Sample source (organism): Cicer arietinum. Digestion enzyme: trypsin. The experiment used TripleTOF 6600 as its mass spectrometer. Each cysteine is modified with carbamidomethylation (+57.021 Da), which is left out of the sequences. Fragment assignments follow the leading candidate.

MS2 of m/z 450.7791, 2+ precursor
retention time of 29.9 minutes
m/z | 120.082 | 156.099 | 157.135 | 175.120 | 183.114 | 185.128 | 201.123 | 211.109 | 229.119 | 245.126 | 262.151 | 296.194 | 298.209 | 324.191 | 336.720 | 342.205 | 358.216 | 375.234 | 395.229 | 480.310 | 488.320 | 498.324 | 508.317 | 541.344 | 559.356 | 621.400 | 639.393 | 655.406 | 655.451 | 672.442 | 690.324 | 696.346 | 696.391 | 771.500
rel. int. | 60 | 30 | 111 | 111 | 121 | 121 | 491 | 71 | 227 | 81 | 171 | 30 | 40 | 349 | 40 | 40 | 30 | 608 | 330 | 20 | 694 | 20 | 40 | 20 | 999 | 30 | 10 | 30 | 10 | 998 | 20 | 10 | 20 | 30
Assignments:
- 157.135: int LA-CO
- 175.120: y1
- 185.128: int LA
- 201.123: a2
- 211.109: b2-H2O
- 229.119: b2
- 245.126: y2-NH3
- 262.151: y2
- 324.191: b3-H2O
- 336.720: y6 2+
- 342.205: b3
- 375.234: y3
- 395.229: b4-H2O
- 488.320: y4
- 508.317: b5-H2O
- 541.344: y5-H2O
- 559.356: y5
- 621.400: b6-H2O
- 672.442: y6
Candidate peptides:
#1 EVLALLSR [high, 99%]
PTMs: none
Precursor error: -0.4 ppm
Intensity explained: 92%
Bond coverage: 6 of 7
Order not shown by the fragments: E1-V2